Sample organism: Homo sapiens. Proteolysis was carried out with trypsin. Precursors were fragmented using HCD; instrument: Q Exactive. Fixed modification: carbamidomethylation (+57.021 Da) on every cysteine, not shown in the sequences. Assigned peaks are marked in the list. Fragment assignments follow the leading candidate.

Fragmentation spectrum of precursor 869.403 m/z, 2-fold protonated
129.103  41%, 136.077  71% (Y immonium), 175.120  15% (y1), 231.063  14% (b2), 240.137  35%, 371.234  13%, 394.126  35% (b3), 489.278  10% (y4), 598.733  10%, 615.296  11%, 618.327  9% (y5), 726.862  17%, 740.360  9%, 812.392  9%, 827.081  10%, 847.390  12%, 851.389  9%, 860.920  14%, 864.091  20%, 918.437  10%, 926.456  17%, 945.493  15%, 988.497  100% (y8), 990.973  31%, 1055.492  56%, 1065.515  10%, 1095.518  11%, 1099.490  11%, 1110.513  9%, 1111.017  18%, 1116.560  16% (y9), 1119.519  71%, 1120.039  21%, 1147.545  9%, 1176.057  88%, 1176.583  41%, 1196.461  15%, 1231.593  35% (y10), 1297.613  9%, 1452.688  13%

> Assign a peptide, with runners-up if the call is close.
DDYLDQPCLETVNR
Estimated confidence: firm, 99%

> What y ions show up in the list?
y1, y4, y5, y8, y9 and y10.